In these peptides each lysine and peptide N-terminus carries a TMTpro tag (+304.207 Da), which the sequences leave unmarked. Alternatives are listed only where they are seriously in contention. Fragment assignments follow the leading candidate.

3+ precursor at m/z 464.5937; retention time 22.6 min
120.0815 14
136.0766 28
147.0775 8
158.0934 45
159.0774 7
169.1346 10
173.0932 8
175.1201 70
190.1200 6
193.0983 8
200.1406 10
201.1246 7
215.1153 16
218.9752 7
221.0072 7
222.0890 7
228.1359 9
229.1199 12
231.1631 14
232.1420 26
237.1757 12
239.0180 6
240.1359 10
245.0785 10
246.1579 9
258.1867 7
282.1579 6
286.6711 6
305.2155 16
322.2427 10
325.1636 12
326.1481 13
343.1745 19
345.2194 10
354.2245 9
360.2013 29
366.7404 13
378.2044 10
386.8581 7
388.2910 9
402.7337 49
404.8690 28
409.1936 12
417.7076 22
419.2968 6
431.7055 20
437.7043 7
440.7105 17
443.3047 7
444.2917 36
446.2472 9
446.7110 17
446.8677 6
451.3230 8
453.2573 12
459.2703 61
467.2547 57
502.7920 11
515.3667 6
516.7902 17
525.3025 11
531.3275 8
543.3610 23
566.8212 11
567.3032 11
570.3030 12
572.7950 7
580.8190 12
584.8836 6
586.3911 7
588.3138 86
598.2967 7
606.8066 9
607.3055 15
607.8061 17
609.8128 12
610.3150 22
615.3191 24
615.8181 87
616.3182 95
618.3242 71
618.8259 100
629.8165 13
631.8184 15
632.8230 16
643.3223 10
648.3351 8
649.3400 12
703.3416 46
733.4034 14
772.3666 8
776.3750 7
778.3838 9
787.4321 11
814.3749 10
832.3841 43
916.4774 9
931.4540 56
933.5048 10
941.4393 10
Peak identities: 588.3138 is y5, 175.1201 is y1, 459.2703 is y4, 467.2547 is b5 2+, 931.4540 is y8, 402.7337 is b4 2+, 703.3416 is y6, 158.0934 is y1-NH3, 832.3841 is y7, 360.2013 is y3, 232.1420 is y2, 543.3610 is b2-NH3, 343.1745 is y3-NH3, 516.7902 is b6 2+, 215.1153 is y2-NH3, 305.2155 is intact tag, 231.1631 is b1 2+, 580.8190 is b7 2+, 570.3030 is y5-H2O, 787.4321 is b4-NH3, 345.2194 is b3 2+, 933.5048 is b5, 814.3749 is y7-H2O, 916.4774 is b5-NH3
Interpretation: RVEDEVQGR
Conf.: 99%
Mods: only the fixed ones | Molecular formula: C51[13C]7H99N17[15N]2O20 | Calculated mass: 1390.7489 Da | Mass error: +7.4 ppm | Cleavages seen: 8 of 8 | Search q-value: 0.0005 | From protein: WD repeat-containing protein 81 (Wdr81, Q5ND34) | Observed mass: 1390.759 Da | Order not shown by the fragments: none

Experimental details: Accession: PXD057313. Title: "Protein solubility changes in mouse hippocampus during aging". organism=Mus musculus. Experimental condition: run type: fraction series; material: hippocampus; fraction: 15. Proteins were subjected to digestion with trypsin. For these measurements the instrument was Orbitrap Exploris 480 and fragmentation was done by HCD.